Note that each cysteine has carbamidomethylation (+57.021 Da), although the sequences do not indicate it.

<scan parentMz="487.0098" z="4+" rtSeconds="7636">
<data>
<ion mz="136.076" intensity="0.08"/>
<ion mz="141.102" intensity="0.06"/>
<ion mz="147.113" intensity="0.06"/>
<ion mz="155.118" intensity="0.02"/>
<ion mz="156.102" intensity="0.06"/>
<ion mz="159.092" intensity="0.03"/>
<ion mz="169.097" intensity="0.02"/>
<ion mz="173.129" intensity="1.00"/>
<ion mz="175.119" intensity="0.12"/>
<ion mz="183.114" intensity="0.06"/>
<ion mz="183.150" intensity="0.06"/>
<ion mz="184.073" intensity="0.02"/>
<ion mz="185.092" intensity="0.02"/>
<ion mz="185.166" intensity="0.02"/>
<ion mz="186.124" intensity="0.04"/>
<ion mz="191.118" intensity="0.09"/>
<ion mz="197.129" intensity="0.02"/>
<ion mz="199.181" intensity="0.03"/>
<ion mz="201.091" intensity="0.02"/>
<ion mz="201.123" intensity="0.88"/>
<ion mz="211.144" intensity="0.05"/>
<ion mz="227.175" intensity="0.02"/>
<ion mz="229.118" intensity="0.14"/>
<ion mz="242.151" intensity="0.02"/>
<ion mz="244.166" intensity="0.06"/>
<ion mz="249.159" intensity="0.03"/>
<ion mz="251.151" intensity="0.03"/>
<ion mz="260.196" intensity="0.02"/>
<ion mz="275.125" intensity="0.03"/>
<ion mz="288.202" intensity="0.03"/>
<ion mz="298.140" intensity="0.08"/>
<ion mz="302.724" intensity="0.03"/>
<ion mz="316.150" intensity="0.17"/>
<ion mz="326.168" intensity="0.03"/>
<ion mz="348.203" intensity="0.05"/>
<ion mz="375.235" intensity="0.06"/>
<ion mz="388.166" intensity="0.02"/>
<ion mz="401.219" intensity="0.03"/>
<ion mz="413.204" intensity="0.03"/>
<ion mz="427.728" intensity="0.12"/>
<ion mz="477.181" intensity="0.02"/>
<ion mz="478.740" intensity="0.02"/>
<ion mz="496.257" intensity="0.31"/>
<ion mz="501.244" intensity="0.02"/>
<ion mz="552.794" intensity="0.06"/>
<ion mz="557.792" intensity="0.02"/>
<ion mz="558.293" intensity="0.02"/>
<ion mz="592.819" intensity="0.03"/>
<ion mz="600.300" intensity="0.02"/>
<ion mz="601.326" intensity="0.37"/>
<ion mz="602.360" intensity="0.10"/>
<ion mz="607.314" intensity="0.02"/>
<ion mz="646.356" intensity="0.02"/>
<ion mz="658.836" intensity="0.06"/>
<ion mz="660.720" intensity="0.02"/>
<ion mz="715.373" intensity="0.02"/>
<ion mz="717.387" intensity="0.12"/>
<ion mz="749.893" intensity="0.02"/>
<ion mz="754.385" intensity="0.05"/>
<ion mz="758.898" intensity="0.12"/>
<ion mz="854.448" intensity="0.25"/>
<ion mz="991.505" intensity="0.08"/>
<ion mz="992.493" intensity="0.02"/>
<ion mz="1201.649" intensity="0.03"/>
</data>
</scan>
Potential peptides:
1) SIDISLDPLHHDNLSIR | 99%
Mods: none | Intensity explained: 79% | Source protein: Mitochondrial Ribosomal Protein, Large (mrpl-53, Q7YX52) | Position in protein: 34-50 | Order not shown by the fragments: S1-I2, S5-L6, N13-L14
Peak annotations: 173.129 a2, 175.119 y1, 183.114 b2-H2O, 183.150 PL-CO internal, 201.123 b2, 211.144 PL internal, 229.118 ID internal, 251.151 LH internal, 275.125 HH internal, 288.202 y2, 298.140 b3-H2O, 316.150 b3, 348.203 PLH internal, 375.235 y3, 401.219 y10³⁺, 413.204 SLDP internal, 427.728 y7²⁺, 496.257 y8²⁺, 552.794 y9²⁺, 601.326 y10²⁺, 602.360 y5, 658.836 y11²⁺, 717.387 y6, 749.893 y13-H2O²⁺, 758.898 y13²⁺, 854.448 y7, 991.505 y8, 1201.649 y10

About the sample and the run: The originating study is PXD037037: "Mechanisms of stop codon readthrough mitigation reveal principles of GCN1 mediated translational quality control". Species listed for the study: Caenorhabditis elegans and Homo sapiens. Digest: trypsin. Mass spectrometer Q Exactive HF, fragmentation HCD.